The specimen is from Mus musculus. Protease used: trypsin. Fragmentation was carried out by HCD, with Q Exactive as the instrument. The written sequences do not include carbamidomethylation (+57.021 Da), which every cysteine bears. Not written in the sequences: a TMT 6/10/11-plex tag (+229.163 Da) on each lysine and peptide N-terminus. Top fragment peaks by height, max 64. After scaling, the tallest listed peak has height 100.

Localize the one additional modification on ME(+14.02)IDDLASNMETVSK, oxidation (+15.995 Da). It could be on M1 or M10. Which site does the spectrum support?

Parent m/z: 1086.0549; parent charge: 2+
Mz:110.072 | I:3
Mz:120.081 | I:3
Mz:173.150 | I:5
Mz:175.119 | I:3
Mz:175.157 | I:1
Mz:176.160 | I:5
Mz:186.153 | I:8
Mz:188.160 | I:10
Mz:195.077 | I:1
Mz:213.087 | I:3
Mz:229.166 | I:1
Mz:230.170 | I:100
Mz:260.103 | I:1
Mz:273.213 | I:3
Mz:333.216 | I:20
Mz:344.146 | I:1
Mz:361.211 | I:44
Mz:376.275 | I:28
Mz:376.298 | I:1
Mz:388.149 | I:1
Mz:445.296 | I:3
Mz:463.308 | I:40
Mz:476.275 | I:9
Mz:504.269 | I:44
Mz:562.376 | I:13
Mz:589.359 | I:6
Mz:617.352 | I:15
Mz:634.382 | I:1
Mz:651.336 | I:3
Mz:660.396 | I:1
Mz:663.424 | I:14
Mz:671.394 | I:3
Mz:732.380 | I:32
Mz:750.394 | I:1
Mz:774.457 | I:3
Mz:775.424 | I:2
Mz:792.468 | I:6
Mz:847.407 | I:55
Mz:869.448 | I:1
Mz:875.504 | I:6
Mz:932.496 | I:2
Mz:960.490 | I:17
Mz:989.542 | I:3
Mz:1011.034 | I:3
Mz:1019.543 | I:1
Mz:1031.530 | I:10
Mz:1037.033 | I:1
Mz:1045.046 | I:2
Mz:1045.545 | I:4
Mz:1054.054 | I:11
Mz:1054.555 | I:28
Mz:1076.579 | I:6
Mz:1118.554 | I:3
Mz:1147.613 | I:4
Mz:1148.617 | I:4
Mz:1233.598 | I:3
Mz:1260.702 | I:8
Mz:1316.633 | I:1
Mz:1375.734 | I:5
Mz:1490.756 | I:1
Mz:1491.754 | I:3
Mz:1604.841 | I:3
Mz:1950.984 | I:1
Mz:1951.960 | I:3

With the modification at M10, the peptide reads ME(+14.02)IDDLASNM(+15.99)ETVSK. The observation of b1 at 361.211, b2 at 504.269 and b5 at 847.407 is consistent with M10 and inconsistent with M1.

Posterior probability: 90%
What each peak is:
376.28 y1
463.31 y2
562.38 y3
663.42 y4
792.47 y5
361.21 b1
504.27 b2
617.35 b3
732.38 b4
847.41 b5
960.49 b6
1031.53 b7
1118.55 b8
445.30 y2-H2O
774.46 y5-H2O
875.50 y6-CH4SO
989.54 y7-CH4SO
1076.58 y8-CH4SO
1147.61 y9-CH4SO
1260.70 y10-CH4SO
1375.73 y11-CH4SO
1490.76 y12-CH4SO
333.22 a1
476.28 a2
589.36 a3
932.50 a6
1054.05 parent-CH4SO^2
344.15 internal IDD
230.17 whole tag
1148.62 y9-CH4SO M+1